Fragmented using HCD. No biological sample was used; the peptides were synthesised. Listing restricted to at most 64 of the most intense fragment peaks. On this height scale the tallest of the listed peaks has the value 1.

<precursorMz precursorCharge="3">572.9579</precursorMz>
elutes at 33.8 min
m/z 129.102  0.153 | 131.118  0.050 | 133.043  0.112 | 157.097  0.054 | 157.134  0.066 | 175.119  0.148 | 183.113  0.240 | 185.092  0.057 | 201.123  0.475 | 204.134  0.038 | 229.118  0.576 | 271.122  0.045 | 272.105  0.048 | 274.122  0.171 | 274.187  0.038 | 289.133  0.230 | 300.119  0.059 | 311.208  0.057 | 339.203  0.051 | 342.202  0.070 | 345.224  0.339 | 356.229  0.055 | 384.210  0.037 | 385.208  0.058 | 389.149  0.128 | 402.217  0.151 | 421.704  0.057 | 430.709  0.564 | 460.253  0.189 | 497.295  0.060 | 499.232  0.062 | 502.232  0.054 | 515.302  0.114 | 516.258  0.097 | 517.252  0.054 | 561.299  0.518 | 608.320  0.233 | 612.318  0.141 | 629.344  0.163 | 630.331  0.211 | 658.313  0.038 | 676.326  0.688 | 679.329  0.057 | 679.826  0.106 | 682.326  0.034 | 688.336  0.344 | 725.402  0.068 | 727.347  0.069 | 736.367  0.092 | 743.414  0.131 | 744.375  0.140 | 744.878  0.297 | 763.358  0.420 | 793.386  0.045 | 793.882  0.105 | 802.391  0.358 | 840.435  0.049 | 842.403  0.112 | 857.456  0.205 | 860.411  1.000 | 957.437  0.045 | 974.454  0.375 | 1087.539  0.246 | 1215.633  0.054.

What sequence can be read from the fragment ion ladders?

Neutral mass 1715.852 Da (precursor m/z 572.9579, 3+).

y ions: C-terminus first, starting mass water plus a proton (19.018):
y1 175.119: +156.101 = R
y2 274.187: +99.068 = V
y3 345.224: +71.037 = A
y4 460.253: +115.029 = D
y5 561.299: +101.046 = T
y6 676.326: +115.027 = D
y7 763.358: +87.032 = S
y8 860.411: +97.053 = P
y9 974.454: +114.043 = N
y10 1087.539: +113.085 = L/I
y11 1215.633: +128.094 = K
MH+ exceeds the last y ion by 501.23, corresponding to an unassigned stretch

b ions, from the N-terminus, starting at a proton (1.007):
b2 229.118: +228.111 = a gap, perhaps D + L/I, or E + V, or M + P
b3 342.202: +113.084 = L/I
b4 502.232: +160.030 = C(+57.02)
b5 630.331: +128.099 = K
b6 743.414: +113.083 = L/I
b7 857.456: +114.042 = N

These steps get as far as <gap 228.111>LC[Carbamidomethyl]KLNPSDTDAVR, leaving the gaps open. Read L as L or I.

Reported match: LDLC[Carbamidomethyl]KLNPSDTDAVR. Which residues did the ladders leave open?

LD accounts for the 228.111 gap (calc. 228.111).
Peptide mass: 1715.851 Da (calculated).

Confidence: 0.99
Interpreted peaks:
| m/z | ion |
|---|---|
| 133.043 | imm C(cam) |
| 157.097 | internal PS-CO |
| 175.119 | y1 |
| 185.092 | internal PS |
| 201.123 | a2 |
| 229.118 | b2 |
| 274.122 | internal LC[Carbamidomethyl] |
| 274.187 | y2 |
| 289.133 | internal C[Carbamidomethyl]K |
| 300.119 | internal PSD |
| 342.202 | b3 |
| 345.224 | y3 |
| 356.229 | internal KLN |
| 389.149 | internal DLC[Carbamidomethyl] |
| 402.217 | internal LC[Carbamidomethyl]K |
| 421.704 | y8-H2O^2 |
| 430.709 | y8^2 |
| 460.253 | y4 |
| 502.232 | b4 |
| 515.302 | internal LC[Carbamidomethyl]KL |
| 516.258 | internal C[Carbamidomethyl]KLN |
| 561.299 | y5 |
| 608.320 | y11^2 |
| 612.318 | b5-H2O |
| 630.331 | b5 |
| 658.313 | y6-H2O |
| 676.326 | y6 |
| 679.329 | y12-H2O^2 |
| 679.826 | y12-NH3^2 |
| 688.336 | y12^2 |
| 725.402 | b6-H2O |
| 736.367 | y13-NH3^2 |
| 743.414 | b6 |
| 744.878 | y13^2 |
| 763.358 | y7 |
| 793.386 | y14-H2O^2 |
| 793.882 | y14-NH3^2 |
| 802.391 | y14^2 |
| 840.435 | b7-NH3 |
| 842.403 | y8-H2O |
| 857.456 | b7 |
| 860.411 | y8 |
| 957.437 | y9-NH3 |
| 974.454 | y9 |
| 1087.539 | y10 |
| 1215.633 | y11 |